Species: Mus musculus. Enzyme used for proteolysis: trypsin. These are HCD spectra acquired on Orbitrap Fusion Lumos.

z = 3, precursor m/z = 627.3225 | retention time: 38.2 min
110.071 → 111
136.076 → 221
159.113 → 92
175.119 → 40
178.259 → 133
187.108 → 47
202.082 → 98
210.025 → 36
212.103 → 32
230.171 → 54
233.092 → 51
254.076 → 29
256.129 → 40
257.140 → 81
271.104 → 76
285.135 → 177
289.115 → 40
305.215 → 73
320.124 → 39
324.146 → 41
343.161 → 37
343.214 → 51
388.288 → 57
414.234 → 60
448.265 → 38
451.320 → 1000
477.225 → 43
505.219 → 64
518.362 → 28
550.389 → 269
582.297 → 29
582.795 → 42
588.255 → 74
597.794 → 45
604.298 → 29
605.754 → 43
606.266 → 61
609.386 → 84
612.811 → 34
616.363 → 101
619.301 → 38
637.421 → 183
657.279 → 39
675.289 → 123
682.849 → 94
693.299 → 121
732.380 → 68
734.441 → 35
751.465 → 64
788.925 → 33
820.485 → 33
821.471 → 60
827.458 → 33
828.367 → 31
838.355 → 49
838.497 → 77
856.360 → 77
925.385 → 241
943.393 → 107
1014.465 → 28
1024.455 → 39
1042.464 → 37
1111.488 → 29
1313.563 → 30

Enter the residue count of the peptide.
14 residues.

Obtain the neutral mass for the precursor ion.
It comes to 1878.946 Da, via (m/z − 1.00728) × 3.

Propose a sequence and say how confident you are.
#1 HFGYTSYSVSNSVK(tmtpro) (99%)

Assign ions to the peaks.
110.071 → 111 [imm(H)]
136.076 → 221 [imm(Y)]
159.113 → 92 [internal SV-28]
175.119 → 40 [unassigned]
178.259 → 133 [unassigned]
187.108 → 47 [internal SV]
202.082 → 98 [internal SN]
210.025 → 36 [unassigned]
212.103 → 32 [unassigned]
230.171 → 54 [unassigned]
233.092 → 51 [unassigned]
254.076 → 29 [unassigned]
256.129 → 40 [unassigned]
257.140 → 81 [a2]
271.104 → 76 [internal SNS-18]
285.135 → 177 [b2]
289.115 → 40 [internal SNS]
305.215 → 73 [intact tag]
320.124 → 39 [unassigned]
324.146 → 41 [b3-18]
343.161 → 37 [unassigned]
343.214 → 51 [unassigned]
388.288 → 57 [unassigned]
414.234 → 60 [unassigned]
448.265 → 38 [unassigned]
451.320 → 1000 [y1]
477.225 → 43 [a4]
505.219 → 64 [b4]
518.362 → 28 [unassigned]
550.389 → 269 [y2]
582.297 → 29 [unassigned]
582.795 → 42 [unassigned]
588.255 → 74 [b5-18]
597.794 → 45 [unassigned]
604.298 → 29 [unassigned]
605.754 → 43 [unassigned]
606.266 → 61 [b5]
609.386 → 84 [unassigned]
612.811 → 34 [unassigned]
616.363 → 101 [unassigned]
619.301 → 38 [unassigned]
637.421 → 183 [y3]
657.279 → 39 [b12-17^2]
675.289 → 123 [b6-18]
682.849 → 94 [unassigned]
693.299 → 121 [b6]
732.380 → 68 [unassigned]
734.441 → 35 [y4-17]
751.465 → 64 [y4]
788.925 → 33 [unassigned]
820.485 → 33 [y5-18]
821.471 → 60 [y5-17]
827.458 → 33 [unassigned]
828.367 → 31 [a7]
838.355 → 49 [b7-18]
838.497 → 77 [y5]
856.360 → 77 [b7]
925.385 → 241 [b8-18]
943.393 → 107 [b8]
1014.465 → 28 [a9]
1024.455 → 39 [b9-18]
1042.464 → 37 [b9]
1111.488 → 29 [b10-18]
1313.563 → 30 [unassigned]

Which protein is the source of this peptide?
Cathepsin B (Ctsb, P10605), residues 224 to 237.

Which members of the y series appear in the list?
y1, y2, y3, y4 and y5.

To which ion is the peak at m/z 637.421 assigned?
The ion observed at m/z 637.421 is y3. It represents the last 3 residues (SVK), charge 1+.